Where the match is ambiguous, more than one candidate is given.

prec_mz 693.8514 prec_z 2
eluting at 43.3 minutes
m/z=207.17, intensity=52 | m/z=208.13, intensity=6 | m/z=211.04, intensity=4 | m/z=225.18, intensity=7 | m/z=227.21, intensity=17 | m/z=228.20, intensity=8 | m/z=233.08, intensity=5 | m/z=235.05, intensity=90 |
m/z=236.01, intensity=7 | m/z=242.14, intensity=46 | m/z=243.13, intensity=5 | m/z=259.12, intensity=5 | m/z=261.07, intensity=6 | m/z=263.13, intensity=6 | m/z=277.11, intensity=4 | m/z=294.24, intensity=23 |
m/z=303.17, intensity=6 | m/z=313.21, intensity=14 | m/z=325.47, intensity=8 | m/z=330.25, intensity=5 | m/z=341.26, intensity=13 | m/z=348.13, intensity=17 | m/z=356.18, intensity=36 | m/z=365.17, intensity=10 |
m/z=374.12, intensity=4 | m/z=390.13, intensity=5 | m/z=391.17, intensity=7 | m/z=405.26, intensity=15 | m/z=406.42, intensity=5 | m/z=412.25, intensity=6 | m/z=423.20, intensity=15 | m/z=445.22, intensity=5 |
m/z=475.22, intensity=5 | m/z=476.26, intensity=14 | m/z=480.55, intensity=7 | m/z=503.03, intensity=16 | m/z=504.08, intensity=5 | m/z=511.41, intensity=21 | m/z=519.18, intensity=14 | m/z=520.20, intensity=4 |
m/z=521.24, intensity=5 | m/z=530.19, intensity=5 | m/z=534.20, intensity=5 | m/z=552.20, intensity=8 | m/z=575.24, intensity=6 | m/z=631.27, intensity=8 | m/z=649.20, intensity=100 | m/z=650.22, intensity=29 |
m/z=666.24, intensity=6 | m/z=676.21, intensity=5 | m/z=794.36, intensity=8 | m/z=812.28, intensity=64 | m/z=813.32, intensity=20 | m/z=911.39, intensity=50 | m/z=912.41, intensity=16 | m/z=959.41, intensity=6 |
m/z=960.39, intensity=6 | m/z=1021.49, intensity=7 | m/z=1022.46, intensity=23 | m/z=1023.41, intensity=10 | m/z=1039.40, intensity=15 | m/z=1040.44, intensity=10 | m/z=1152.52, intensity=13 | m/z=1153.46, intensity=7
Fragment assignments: 294.24 y2 | 423.20 y3 | 552.20 y4 | 649.20 y5 | 812.28 y6 | 911.39 y7 | 1039.40 y8 | 1152.52 y9 | 235.05 b2 | 348.13 b3 | 476.26 b4 | 575.24 b5 | 277.11 y2-NH3 | 405.26 y3-H2O | 534.20 y4-H2O | 631.27 y5-H2O | 794.36 y6-H2O | 1021.49 y8-H2O | 1022.46 y8-NH3 | 511.41 y8-H2O^2+ | 330.25 b3-H2O | 207.17 a2 | 406.42 y3-H2O isotope | 650.22 y5 isotope | 813.32 y6 isotope | 912.41 y7 isotope | 1023.41 y8-NH3 isotope | 1040.44 y8 isotope | 1153.46 y9 isotope
Best hit: YALQVYPEEFK (99%)
Chemical formula: C67H95N13O19
Calculated monoisotopic mass: 1385.6867 Da
Protein match: Uncharacterized lipoprotein YcdA (ycdA, O34538)
Organism: Bacillus subtilis

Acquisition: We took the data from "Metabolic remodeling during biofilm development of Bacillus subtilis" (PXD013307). Source species: Bacillus subtilis subsp. subtilis NCIB 3610 = ATCC 6051 = DSM 10. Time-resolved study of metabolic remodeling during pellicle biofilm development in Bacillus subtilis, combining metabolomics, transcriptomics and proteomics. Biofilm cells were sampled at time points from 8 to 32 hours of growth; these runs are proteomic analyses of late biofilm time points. Sample conditions: strain: NCIB 3610; material: pellicle biofilm cells; time: 32 h. Digestion protease: trypsin. Fragmentation mode: HCD. Fragment masses are of low resolution, good to about 0.5 m/z.